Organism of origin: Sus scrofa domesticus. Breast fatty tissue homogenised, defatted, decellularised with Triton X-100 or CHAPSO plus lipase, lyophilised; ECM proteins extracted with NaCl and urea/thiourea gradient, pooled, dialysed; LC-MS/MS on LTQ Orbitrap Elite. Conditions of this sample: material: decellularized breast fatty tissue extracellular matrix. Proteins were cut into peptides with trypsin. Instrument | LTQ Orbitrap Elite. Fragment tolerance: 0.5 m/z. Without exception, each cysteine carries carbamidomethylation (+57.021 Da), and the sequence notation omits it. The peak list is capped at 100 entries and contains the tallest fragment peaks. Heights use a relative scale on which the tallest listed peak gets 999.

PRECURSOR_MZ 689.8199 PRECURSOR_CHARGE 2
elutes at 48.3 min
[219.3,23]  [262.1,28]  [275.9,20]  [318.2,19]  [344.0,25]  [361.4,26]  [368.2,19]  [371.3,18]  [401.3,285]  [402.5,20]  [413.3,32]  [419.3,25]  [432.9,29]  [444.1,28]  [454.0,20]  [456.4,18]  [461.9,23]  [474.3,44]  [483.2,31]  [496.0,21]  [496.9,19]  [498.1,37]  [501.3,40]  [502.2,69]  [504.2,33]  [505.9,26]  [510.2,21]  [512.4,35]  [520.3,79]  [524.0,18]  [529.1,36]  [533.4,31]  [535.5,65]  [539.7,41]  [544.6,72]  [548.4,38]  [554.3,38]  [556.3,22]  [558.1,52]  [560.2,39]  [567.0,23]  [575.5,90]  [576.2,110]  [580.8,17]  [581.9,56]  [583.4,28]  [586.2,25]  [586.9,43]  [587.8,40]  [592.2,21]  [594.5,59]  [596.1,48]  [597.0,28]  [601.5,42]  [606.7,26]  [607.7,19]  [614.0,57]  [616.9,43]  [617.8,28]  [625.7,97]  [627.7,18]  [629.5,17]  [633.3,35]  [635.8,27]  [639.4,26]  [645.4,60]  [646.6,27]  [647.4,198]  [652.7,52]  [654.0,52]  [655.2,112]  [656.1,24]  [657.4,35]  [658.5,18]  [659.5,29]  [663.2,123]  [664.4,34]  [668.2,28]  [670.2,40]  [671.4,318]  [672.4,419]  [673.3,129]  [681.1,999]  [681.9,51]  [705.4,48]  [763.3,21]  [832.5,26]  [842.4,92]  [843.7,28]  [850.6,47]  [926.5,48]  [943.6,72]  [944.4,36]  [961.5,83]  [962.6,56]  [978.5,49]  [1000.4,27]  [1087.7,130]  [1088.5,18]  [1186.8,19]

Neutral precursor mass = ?
The value is 1377.625 Da, the product of (m/z − 1.00728) and 2.

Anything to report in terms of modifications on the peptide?
No, none.

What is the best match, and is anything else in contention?
QYSGTGQQQPER (secure, 99%)

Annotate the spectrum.
401.3 → y3 +PER
657.4 → y5 +QQ
842.4 → y7 +GQ
943.6 → y8 +T
1087.7 → y10 +SG
625.7 → y11 2+ +Y
978.5 → b9
512.4 → y4-NH3
639.4 → y5-H2O
926.5 → y8-NH3
419.3 → b4-NH3
520.3 → b5-NH3
576.2 → b6-H2O
705.4 → b7-NH3
832.5 → b8-H2O
961.5 → b9-NH3
681.1 → precursor-H2O 2+
658.5 → y5 isotope
944.4 → y8 isotope
962.6 → b9-NH3 isotope
1088.5 → y10 isotope

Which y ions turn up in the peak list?
y3, y5, y7, y8, y10 and y11.

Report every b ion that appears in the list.
b9.

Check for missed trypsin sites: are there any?
None were missed.

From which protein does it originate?
Collagen alpha-1(VI) chain (A0A480QX91), residues 998 to 1009; number of other genes with the same peptide: 6.